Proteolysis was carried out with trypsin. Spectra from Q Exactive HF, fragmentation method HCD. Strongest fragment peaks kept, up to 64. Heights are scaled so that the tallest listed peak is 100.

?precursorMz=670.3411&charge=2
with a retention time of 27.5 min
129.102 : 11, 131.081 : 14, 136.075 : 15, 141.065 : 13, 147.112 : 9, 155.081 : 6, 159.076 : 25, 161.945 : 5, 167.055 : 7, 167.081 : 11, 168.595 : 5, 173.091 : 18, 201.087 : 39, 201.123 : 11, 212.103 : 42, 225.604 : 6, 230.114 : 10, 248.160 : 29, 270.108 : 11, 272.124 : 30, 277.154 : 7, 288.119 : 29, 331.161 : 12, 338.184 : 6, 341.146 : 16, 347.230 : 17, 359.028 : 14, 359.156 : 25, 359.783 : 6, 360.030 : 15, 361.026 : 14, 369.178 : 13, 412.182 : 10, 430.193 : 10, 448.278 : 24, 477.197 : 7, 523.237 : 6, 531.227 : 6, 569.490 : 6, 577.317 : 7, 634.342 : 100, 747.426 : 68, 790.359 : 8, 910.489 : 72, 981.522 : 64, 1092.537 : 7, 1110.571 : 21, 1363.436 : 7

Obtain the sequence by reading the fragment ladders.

The precursor at m/z 670.3411, charge 2+, has a neutral mass of 1338.668 Da.

y fragments, read from the C-terminus, starting with one water and one proton (19.018):
y1 147.112: +128.094 = K
y2 248.160: +101.048 = T
y3 347.230: +99.070 = V
y4 448.278: +101.048 = T
y5 577.317: +129.039 = E
y6 634.342: +57.025 = G
y7 747.426: +113.084 = L/I
y8 910.489: +163.063 = Y
y9 981.522: +71.033 = A
y10 1110.571: +129.049 = E
From the final y ion to the full peptide (MH+): 229.10 = a gap (could be Q + T, in either order)

Reading from the N-terminal end, the b series starts at a proton (1.007):
b2 159.076: +158.069 = a gap (could be A + S, or G + T, in either order)
b3 230.114: +71.038 = A
b4 359.156: +129.042 = E
b5 430.193: +71.037 = A
b 1092.537: +662.344 = a stretch that the mass alone does not identify
Taking water and the last b ion from MH+ leaves 229.13 = a gap (could be K + T, in either order)

What the steps support is [158.069]AEAYLGETVTK; they leave the rest open. L is written for L/I.

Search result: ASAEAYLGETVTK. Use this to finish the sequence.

- AS: calculated 158.069, observed 158.069
Its calculated mass is 1338.667 Da, and the precursor gives 1338.668.

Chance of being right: 99%
Peak identities: y1+ (147.112), y2+ (248.160), y3+ (347.230), y4+ (448.278), y5+ (577.317), y6+ (634.342), y7+ (747.426), y8+ (910.489), y9+ (981.522), y10+ (1110.571), b2+ (159.076), b3+ (230.114), b4+ (359.156), b5+ (430.193), b11+ (1092.537), y1-H2O+ (129.102), b2-H2O+ (141.065), b3-H2O+ (212.103), b4-H2O+ (341.146), b5-H2O+ (412.182), a2+ (131.081), a4+ (331.161), internal AE-CO (173.091), internal AE (201.087), internal TV (201.123), internal SAE-H2O (270.108), internal AEA (272.124), internal YL (277.154), internal SAE (288.119), imm(Y) (136.075)